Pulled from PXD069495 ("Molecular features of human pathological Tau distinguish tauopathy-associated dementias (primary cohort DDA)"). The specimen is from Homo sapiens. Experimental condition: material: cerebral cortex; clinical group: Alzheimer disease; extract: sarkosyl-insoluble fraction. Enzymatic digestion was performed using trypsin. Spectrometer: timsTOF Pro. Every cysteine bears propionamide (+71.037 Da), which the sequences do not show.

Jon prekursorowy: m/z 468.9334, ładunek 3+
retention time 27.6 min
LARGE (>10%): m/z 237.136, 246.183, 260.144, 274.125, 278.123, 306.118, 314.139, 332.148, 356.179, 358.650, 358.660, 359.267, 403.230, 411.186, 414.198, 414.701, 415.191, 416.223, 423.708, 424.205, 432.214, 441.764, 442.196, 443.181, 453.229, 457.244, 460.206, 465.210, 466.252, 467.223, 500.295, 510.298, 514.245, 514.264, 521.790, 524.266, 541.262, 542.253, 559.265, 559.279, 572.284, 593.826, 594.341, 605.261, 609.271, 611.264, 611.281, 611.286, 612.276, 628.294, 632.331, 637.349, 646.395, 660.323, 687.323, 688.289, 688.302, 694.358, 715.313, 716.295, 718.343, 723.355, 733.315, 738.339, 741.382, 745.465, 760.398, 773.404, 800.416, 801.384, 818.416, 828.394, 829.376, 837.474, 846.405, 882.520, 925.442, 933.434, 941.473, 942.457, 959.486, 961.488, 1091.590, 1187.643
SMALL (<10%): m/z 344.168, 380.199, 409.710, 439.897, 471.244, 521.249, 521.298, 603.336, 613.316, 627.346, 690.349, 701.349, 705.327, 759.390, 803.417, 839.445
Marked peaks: 246.183 is y2, 359.267 is y3, 380.199 is b7++, 441.764 is y7++, 467.223 is b8++, 510.298 is y8++, 632.331 is a6, 646.395 is y5, 660.323 is b6, 741.382 is b7-H2O, 745.465 is y6, 759.390 is b7, 882.520 is y7, 933.434 is b8, 1187.643 is y10-NH3
Candidate: SIQGHHVCLLVK [99%]
Modifications: only the fixed ones | Formula: C62H105N19O16S | Precursor mass error: +5.4 ppm | Intensity explained: 19% | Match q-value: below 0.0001 | Neutral mass: 1403.778 Da | Residues the ladder does not order: S1-G4, V11-K12